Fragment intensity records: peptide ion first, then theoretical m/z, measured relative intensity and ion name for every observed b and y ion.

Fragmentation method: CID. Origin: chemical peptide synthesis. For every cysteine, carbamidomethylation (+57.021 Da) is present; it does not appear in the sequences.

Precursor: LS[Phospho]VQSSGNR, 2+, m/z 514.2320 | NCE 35
- 520.247;100 "y5"
- 648.306;95 "y6"
- 433.215;69 "y4"
- 346.183;58 "y3"
- 747.374;41 "y7"
- 457.690;34 "y8^2"
- 281.090;24 "b2"
- 380.158;12 "b3"
- 289.162;10 "y2"
- 508.217;10 "b4"
- 175.119;9 "y1"
- 595.249;9 "b5"
- 914.373;8 "y8"
- 374.191;5 "y7^2"
- 853.345;5 "b8"
- 324.657;2 "y6^2"
- 682.281;2 "b6"
- 739.302;2 "b7"

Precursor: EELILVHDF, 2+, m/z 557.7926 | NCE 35
- 630.325;100 "y5"
- 517.241;23 "y4"
- 418.172;17 "y3"
- 743.409;10 "y6"
- 856.493;6 "y7"
- 372.177;5 "b3"
- 697.413;5 "b6"
- 475.253;4 "b8^2"
- 485.261;4 "b4"
- 949.499;4 "b8"
- 259.092;3 "b2"
- 598.345;3 "b5"
- 428.750;2 "y7^2"
- 281.113;1 "y2"
- 834.472;1 "b7"

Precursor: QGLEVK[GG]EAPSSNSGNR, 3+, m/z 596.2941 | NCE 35
- 409.691;100 "y8^2"
- 818.375;70 "y8"
- 630.800;25 "y11^2"
- 509.731;19 "y10^2"
- 445.210;13 "y9^2"
- 485.254;11 "b8^2"
- 634.290;10 "y6"
- 721.322;10 "y7"
- 527.282;9 "b5"
- 547.258;9 "y5"
- 680.334;9 "y12^2"
- 744.856;8 "y13^2"
- 969.500;8 "b8"
- 433.215;7 "y4"
- 801.398;7 "y14^2"
- 577.296;5 "b10^2"
- 346.183;4 "y3"
- 428.214;4 "b4"
- 889.412;4 "y9"
- 299.171;3 "b3"
- 533.780;3 "b9^2"
- 677.833;3 "b12^2"
- 769.420;2 "b6"
- 829.908;2 "y15^2"
- 898.463;2 "b7"
- 449.735;1 "b7^2"
- 620.812;1 "b11^2"
- 1018.455;1 "y10"

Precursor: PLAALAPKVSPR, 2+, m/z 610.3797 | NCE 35
- 683.420;100 "y6"
- 754.457;66 "y7"
- 505.311;55 "y10^2"
- 537.340;39 "b6"
- 867.541;35 "y8"
- 353.218;28 "b4"
- 466.302;27 "b5"
- 1009.615;19 "y10"
- 282.181;17 "b3"
- 938.578;16 "y9"
- 561.853;13 "y11^2"
- 469.793;10 "y9^2"
- 211.144;8 "b2"
- 861.556;7 "b9"
- 359.204;6 "y3"
- 458.272;4 "y4"
- 342.214;3 "y6^2"
- 586.367;3 "y5"
- 948.588;3 "b10"
- 272.172;2 "y2"
- 377.732;2 "y7^2"
- 434.274;2 "y8^2"
- 762.487;2 "b8"
- 523.324;1 "b11^2"

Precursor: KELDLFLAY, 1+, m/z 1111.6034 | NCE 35
- 930.529;100 "b8"
- 859.492;56 "b7"
- 746.408;25 "b6"
- 599.340;11 "b5"
- 486.256;9 "b4"
- 371.229;3 "b3"

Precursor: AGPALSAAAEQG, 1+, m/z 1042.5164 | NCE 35
- 967.484;100 "b11"
- 839.426;57 "b10"
- 710.383;25 "b9"
- 639.346;15 "b8"
- 914.458;10 "y10"
- 633.284;4 "y7"
- 746.368;4 "y8"
- 568.309;3 "b7"
- 410.240;2 "b5"
- 497.272;2 "b6"
- 546.252;2 "y6"
- 817.405;2 "y9"
- 971.479;2 "y11"

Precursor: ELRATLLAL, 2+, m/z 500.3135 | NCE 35
- 434.766;100 "b8^2"
- 797.488;54 "b7"
- 435.792;38 "y8^2"
- 868.525;32 "b8"
- 203.139;22 "y2"
- 399.235;16 "b3"
- 684.404;12 "b6"
- 316.223;6 "y3"
- 429.307;5 "y4"
- 470.272;4 "b4"
- 757.493;3 "y7"
- 571.320;2 "b5"
- 379.250;1 "y7^2"

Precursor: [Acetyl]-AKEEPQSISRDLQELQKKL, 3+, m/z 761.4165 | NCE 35
- 892.007;100 "y15^2"
- 1021.050;88 "y17^2"
- 956.529;49 "y16^2"
- 1012.495;45 "b9"
- 947.979;30 "b16^2"
- 642.315;26 "b11^2"
- 629.434;25 "y5"
- 500.235;19 "b4"
- 725.346;18 "b6"
- 371.193;17 "b3"
- 827.408;17 "b14^2"
- 999.620;12 "y8"
- 698.857;11 "b12^2"
- 779.452;11 "y13^2"
- 883.950;11 "b15^2"
- 584.801;10 "b10^2"
- 597.288;10 "b5"
- 463.235;9 "b8^2"
- 735.936;9 "y12^2"
- 260.197;8 "y2"
- 516.350;8 "y4"
- 388.292;5 "y3"
- 843.481;5 "y14^2"
- 1114.647;5 "y9"
- 242.150;4 "b2"
- 557.827;4 "y9^2"
- 635.878;4 "y10^2"
- 812.378;4 "b7"
- 443.771;3 "y7^2"
- 1524.765;3 "b13"
- 299.148;2 "b5^2"
- 315.221;2 "y5^2"
- 925.463;2 "b8"
- 1085.097;2 "y18^2"
- 1357.780;2 "y11"
- 1396.707;2 "b12"
- 1653.808;2 "b14"
- 258.679;1 "y4^2"
- 1283.623;1 "b11"

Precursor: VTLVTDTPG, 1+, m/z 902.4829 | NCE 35
- 730.398;100 "b7"
- 803.415;14 "y8"
- 629.350;11 "b6"
- 827.451;7 "b8"
- 490.214;6 "y5"
- 514.324;5 "b5"
- 702.367;5 "y7"
- 413.276;4 "b4"

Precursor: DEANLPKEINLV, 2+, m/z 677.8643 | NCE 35
- 619.325;100 "b11^2"
- 812.488;42 "y7"
- 543.241;30 "b5"
- 562.783;18 "b10^2"
- 1124.558;12 "b10"
- 1010.515;8 "b9"
- 925.572;5 "y8"
- 430.157;4 "b4"
- 1039.615;3 "y9"
- 231.170;2 "y2"
- 245.077;2 "b2"
- 316.114;2 "b3"
- 345.213;2 "y3"
- 555.830;2 "y10^2"
- 897.431;2 "b8"
- 1110.652;1 "y10"